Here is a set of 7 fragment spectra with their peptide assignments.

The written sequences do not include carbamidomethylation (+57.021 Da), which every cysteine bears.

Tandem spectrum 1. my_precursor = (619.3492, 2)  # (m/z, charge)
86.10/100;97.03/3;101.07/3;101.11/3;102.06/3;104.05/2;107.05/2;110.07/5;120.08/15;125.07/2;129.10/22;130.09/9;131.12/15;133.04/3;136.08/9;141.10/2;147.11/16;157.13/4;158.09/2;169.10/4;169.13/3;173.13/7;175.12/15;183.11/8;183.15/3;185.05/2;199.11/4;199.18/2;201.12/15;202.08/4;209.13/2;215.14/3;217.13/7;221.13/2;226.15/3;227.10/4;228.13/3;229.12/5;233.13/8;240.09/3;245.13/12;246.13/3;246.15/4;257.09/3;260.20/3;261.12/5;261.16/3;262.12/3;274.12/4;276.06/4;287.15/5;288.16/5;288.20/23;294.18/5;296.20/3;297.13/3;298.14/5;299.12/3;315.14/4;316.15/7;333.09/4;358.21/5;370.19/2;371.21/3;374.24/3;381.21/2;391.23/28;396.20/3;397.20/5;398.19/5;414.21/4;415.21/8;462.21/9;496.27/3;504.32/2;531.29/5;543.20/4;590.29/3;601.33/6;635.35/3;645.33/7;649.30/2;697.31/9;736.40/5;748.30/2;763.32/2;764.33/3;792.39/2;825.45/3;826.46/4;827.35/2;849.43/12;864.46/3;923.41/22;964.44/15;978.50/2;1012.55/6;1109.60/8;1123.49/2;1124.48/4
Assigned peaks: 147.11 -> y1 +K; 260.20 -> y2 +L; 374.24 -> y3 +N; 635.35 -> y5 +NF; 736.40 -> y6 +T; 1012.55 -> y8 +YL; 1109.60 -> y9 +P; 226.15 -> b2 +KP; 864.46 -> b7; 978.50 -> b8 +N; 129.10 -> y1-18; 130.09 -> y1-17; 209.13 -> b2-17; 371.21 -> b3-18; 101.11 -> a1; 86.10 -> imm L/I; 120.08 -> imm F; 136.08 -> imm Y
Peptide call: KPYLTNFNLK (confidence 99%)
Observed mass: 1236.684 Da
Residues the ladder does not order: Y3-L4, N6-F7

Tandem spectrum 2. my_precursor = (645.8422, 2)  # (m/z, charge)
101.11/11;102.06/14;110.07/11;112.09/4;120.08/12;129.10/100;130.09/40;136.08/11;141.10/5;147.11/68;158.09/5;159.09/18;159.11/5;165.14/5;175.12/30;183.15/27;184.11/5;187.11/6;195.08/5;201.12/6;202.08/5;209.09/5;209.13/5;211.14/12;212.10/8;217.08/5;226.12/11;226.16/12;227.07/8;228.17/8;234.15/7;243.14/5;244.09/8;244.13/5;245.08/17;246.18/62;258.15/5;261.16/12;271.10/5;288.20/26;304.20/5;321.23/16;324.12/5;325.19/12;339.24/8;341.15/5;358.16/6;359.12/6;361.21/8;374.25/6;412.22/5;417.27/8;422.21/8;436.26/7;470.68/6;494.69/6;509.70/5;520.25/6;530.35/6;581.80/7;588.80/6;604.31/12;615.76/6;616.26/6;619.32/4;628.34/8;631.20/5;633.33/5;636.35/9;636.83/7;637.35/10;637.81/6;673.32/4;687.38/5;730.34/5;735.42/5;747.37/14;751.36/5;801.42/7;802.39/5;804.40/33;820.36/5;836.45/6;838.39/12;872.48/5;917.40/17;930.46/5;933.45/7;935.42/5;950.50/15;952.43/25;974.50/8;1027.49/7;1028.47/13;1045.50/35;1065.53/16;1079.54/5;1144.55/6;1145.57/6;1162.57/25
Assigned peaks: 147.11 -> y1 +K; 246.18 -> y2 +V; 361.21 -> y3 +D; 751.36 -> y6 +FNE; 838.39 -> y7 +S; 952.43 -> y8 +N; 1065.53 -> y9 +L; 1162.57 -> y10 +P; 581.80 -> y10^2+; 226.16 -> b2 +KP; 339.24 -> b3 +L; 687.38 -> b6 +NSF; 801.42 -> b7 +N; 930.46 -> b8 +E; 1045.50 -> b9 +D; 1144.55 -> b10 +V; 129.10 -> y1-18; 130.09 -> y1-17; 228.17 -> y2-18; 935.42 -> y8-17; 209.13 -> b2-17; 321.23 -> b3-18; 436.26 -> b4-17; 1027.49 -> b9-18; 1028.47 -> b9-17; 101.11 -> a1; 636.83 -> precursor-18^2+; 325.19 -> PLN internal; 359.12 -> NED internal; 102.06 -> imm E; 120.08 -> imm F
Peptide call: KPLNSFNEDVK (confidence 90%)
Observed mass: 1289.670 Da
Residues the ladder does not order: none

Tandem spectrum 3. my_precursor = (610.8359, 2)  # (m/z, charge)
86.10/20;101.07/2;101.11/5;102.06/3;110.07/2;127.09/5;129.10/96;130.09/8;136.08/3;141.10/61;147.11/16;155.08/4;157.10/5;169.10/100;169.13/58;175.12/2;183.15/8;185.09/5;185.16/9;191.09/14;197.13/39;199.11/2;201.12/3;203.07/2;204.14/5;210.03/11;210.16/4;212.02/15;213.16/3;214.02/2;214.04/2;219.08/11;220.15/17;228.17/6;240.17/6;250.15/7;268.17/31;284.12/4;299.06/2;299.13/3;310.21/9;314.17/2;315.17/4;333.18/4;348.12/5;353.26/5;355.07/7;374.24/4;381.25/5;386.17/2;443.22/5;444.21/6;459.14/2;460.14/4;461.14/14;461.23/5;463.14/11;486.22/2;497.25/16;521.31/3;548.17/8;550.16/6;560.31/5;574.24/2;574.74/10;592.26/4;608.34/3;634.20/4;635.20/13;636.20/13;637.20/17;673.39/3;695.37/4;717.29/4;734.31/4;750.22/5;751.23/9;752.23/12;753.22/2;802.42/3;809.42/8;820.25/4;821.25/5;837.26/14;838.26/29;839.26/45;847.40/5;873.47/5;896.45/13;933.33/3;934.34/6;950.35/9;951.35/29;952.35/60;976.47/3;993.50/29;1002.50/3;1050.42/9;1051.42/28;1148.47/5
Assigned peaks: 147.11 -> y1 +K; 374.24 -> y3 +NI; 521.31 -> y4 +F; 608.34 -> y5 +S; 695.37 -> y6 +S; 809.42 -> y7 +N; 896.45 -> y8 +S; 993.50 -> y9 +P; 497.25 -> y9^2+; 228.17 -> b2 +KV; 129.10 -> y1-18; 130.09 -> y1-17; 976.47 -> y9-17; 210.16 -> b2-18; 101.11 -> a1; 86.10 -> imm L/I
Peptide call: KVPSNSSFNIK (confidence 90%)
Observed mass: 1219.657 Da
Residues the ladder does not order: K1-V2, N9-I10

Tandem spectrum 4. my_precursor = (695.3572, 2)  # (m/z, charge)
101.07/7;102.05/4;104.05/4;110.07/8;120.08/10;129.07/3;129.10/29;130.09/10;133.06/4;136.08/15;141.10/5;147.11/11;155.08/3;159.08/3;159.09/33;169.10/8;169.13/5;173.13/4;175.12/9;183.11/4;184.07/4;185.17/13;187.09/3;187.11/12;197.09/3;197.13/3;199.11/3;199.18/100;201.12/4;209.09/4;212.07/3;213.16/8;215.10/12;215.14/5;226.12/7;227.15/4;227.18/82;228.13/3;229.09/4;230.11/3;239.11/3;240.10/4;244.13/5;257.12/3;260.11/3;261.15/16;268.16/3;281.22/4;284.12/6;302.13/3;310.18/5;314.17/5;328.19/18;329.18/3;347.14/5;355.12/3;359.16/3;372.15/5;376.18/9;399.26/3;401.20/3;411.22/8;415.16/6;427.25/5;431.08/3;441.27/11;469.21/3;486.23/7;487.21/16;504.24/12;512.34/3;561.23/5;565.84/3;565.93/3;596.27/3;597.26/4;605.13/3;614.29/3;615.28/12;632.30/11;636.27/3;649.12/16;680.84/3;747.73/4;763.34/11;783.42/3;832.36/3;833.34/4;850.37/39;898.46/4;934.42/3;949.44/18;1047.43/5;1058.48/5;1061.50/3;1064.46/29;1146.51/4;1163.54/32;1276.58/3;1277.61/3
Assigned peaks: 147.11 -> y1 +K; 261.15 -> y2 +N; 376.18 -> y3 +D; 504.24 -> y4 +Q; 632.30 -> y5 +Q; 763.34 -> y6 +M; 850.37 -> y7 +S; 949.44 -> y8 +V; 1064.46 -> y9 +D; 1163.54 -> y10 +V; 227.18 -> b2 +IL; 441.27 -> b4 +VD; 129.10 -> y1-18; 130.09 -> y1-17; 244.13 -> y2-17; 359.16 -> y3-17; 486.23 -> y4-18; 487.21 -> y4-17; 614.29 -> y5-18; 615.28 -> y5-17; 832.36 -> y7-18; 833.34 -> y7-17; 1047.43 -> y9-17; 1146.51 -> y10-17; 199.18 -> a2; 169.10 -> VS-18 internal; 185.17 -> LV-28 internal; 187.11 -> VS internal; 213.16 -> LV internal; 215.10 -> VD internal; 257.12 -> QQ internal; 260.11 -> MQ internal; 284.12 -> DVS-18 internal; 302.13 -> DVS internal; 314.17 -> VDV internal; 328.19 -> LVD internal; 347.14 -> SMQ internal; 372.15 -> QQD internal; 401.20 -> VDVS internal; 427.25 -> LVDV internal; 101.07 -> imm Q; 104.05 -> imm M
Peptide call: ILVDVSMQQDNK (confidence 99%)
Observed mass: 1388.700 Da
Residues the ladder does not order: none

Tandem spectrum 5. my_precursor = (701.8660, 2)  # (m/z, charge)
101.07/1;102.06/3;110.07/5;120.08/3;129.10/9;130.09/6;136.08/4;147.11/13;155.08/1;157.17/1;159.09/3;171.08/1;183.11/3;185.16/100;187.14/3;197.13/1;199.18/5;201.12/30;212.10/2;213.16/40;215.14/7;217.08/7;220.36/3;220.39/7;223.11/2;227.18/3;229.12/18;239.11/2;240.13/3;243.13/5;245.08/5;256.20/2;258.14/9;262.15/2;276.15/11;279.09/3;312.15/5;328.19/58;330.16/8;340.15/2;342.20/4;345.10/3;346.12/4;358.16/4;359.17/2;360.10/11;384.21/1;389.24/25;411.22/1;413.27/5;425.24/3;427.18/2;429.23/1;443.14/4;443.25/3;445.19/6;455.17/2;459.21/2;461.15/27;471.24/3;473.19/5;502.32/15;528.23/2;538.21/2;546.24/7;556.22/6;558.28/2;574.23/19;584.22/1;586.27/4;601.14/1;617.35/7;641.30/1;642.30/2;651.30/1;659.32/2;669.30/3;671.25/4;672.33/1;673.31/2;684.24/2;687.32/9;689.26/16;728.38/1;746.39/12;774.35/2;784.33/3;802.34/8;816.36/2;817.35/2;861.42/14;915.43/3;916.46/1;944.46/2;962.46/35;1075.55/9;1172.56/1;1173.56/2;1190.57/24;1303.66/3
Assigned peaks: 147.11 -> y1 +K; 276.15 -> y2 +E; 389.24 -> y3 +L; 502.32 -> y4 +I; 617.35 -> y5 +D; 746.39 -> y6 +E; 861.42 -> y7 +D; 962.46 -> y8 +T; 1075.55 -> y9 +I; 1190.57 -> y10 +D; 1303.66 -> y11 +L; 213.16 -> b2 +VL; 328.19 -> b3 +D; 129.10 -> y1-18; 130.09 -> y1-17; 258.14 -> y2-18; 728.38 -> y6-18; 944.46 -> y8-18; 1172.56 -> y10-18; 185.16 -> a2; 187.14 -> IT-28 internal; 197.13 -> IT-18 internal; 199.18 -> IL-28 internal; 201.12 -> LD-28 internal; 215.14 -> IT internal; 217.08 -> TD internal; 227.18 -> IL internal; 229.12 -> LD internal; 243.13 -> LE internal; 245.08 -> DE internal; 312.15 -> DIT-18 internal; 330.16 -> DIT internal; 340.15 -> EDI-18 internal; 342.20 -> LDI internal; 346.12 -> TDE internal; 358.16 -> EDI internal; 360.10 -> DED internal; 443.25 -> LDIT internal; 445.19 -> DITD internal; 459.21 -> ITDE internal; 461.15 -> TDED internal; 471.24 -> EDIL internal; 473.19 -> DEDI internal; 102.06 -> imm E; 1173.56 -> y10-18 isotope
Peptide call: VLDITDEDILEK (confidence 99%)
Observed mass: 1401.717 Da
Residues the ladder does not order: none

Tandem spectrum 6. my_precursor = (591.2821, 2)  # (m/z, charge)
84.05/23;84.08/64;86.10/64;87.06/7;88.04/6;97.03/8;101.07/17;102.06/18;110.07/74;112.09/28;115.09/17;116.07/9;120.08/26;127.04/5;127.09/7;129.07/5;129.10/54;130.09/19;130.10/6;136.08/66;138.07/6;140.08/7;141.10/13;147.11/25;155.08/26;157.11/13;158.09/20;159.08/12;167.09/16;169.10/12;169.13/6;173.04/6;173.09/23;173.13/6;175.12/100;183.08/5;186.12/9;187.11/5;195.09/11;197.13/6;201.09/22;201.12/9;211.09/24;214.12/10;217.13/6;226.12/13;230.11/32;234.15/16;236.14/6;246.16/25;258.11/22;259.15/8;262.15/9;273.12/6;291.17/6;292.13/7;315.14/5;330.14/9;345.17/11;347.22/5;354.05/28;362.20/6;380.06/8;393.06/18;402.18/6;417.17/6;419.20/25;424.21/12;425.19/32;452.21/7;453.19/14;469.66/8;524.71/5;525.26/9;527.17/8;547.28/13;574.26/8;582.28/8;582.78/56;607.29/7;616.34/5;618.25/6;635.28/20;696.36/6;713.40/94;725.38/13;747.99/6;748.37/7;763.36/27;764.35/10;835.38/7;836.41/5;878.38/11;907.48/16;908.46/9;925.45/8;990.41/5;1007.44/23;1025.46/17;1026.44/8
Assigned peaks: 175.12 -> y1 +R; 547.28 -> y5; 763.36 -> y7 +SE; 878.38 -> y8 +D; 1025.46 -> y9 +F; 419.20 -> b3 +RFD; 635.28 -> b5 +SE; 748.37 -> b6 +L; 835.38 -> b7 +S; 1007.44 -> b9 +GD; 157.11 -> y1-18; 158.09 -> y1-17; 273.12 -> y2-17; 330.14 -> y3-17; 417.17 -> y4-17; 402.18 -> b3-17; 618.25 -> b5-17; 990.41 -> b9-17; 607.29 -> a5; 582.28 -> precursor-18^2+; 582.78 -> precursor-17^2+; 84.05 -> imm E-18; 86.10 -> imm L/I; 88.04 -> imm D; 102.06 -> imm E; 112.09 -> imm R-17; 120.08 -> imm F
Peptide call: RFDSELSGDR (confidence 99%)
Observed mass: 1180.550 Da
Residues the ladder does not order: S4-E5, G8-D9

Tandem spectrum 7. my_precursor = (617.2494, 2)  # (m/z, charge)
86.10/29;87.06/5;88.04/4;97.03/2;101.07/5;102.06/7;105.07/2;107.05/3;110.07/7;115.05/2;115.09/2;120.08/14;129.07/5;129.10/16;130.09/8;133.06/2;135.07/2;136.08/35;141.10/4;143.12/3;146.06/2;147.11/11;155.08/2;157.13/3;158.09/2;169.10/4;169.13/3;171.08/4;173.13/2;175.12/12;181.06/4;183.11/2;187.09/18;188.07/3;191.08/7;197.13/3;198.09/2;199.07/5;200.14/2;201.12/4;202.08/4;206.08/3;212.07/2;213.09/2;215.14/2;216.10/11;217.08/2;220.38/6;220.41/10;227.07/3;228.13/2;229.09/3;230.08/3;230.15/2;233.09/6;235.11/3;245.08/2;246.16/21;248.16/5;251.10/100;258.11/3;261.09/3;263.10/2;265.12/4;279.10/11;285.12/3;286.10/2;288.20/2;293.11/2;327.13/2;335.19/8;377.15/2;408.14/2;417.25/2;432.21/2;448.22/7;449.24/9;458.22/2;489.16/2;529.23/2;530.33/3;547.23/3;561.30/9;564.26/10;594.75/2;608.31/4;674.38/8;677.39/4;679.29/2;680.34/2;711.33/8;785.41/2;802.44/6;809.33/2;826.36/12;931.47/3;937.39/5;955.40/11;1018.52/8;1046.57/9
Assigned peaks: 147.11 -> y1 +K; 248.16 -> y2 +T; 335.19 -> y3 +S; 449.24 -> y4 +N; 564.26 -> y5 +D; 711.33 -> y6 +F; 826.36 -> y7 +D; 955.40 -> y8 +E; 279.10 -> b2 +DY; 408.14 -> b3 +E; 129.10 -> y1-18; 130.09 -> y1-17; 230.15 -> y2-18; 432.21 -> y4-17; 547.23 -> y5-17; 809.33 -> y7-17; 937.39 -> y8-18; 261.09 -> b2-18; 88.04 -> a1; 251.10 -> a2; 202.08 -> NS internal; 217.08 -> ED-28 internal; 227.07 -> ED-18 internal; 230.08 -> DN internal; 235.11 -> DF-28 internal; 245.08 -> ED internal; 263.10 -> DF internal; 265.12 -> YE-28 internal; 293.11 -> YE internal; 377.15 -> FDN internal; 87.06 -> imm N; 102.06 -> imm E; 120.08 -> imm F; 136.08 -> imm Y
Peptide call: DYEDFDNSTK (confidence 99%)
Observed mass: 1232.484 Da
Residues the ladder does not order: D1-Y2

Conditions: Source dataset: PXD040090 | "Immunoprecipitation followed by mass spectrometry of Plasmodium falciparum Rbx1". Sample species: Plasmodium falciparum 3D7. The sample: genotype: episomal PfRbx1-myc expression; treatment: Myc-Trap immunoprecipitation; extract: anti-Myc immunoprecipitate eluate. For digestion, trypsin was used. How were the spectra acquired? On Q Exactive HF, using HCD.